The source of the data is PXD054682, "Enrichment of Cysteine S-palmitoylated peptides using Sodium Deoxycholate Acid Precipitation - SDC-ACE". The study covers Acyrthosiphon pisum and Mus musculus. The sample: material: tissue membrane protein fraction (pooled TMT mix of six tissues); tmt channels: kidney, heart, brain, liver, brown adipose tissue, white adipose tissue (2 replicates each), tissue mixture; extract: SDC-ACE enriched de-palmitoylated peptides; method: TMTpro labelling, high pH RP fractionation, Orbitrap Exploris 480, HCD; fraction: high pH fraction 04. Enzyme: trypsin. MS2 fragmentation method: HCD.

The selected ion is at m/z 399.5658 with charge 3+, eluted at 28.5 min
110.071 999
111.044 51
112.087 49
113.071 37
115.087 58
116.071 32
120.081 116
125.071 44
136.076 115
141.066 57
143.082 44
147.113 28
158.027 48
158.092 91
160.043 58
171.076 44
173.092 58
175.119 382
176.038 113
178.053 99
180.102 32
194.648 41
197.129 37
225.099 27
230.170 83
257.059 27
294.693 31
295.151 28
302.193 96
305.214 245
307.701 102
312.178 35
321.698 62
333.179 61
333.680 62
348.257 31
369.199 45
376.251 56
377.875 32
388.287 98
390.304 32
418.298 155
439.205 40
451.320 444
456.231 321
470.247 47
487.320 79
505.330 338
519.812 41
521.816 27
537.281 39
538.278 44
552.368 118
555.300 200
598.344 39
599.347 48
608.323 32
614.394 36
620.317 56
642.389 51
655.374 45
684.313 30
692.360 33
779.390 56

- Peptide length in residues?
  Residues: 8.

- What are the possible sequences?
  * (+304.21)-LSHVSGHR | very strong

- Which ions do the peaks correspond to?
  Imm-H 110.071, y1 175.119, b2 505.330, y4 456.231, whole tag 305.214, y5 555.300, b1 418.298, y1-NH3 158.092, b2-H2O 487.320, b3 2+ 321.698, y7 779.390, b3 642.389, Imm-R-NH3 112.087, y3 369.199, y5-NH3 538.278, y4-NH3 439.205, a3 614.394, y2 312.178, y6 692.360, a1 390.304, y2-NH3 295.151, internal SH 225.099

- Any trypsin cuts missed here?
  There are none.

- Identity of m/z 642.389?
  The identity of the m/z 642.389 peak is b3: the first 3 residues (LSH), charge 1+.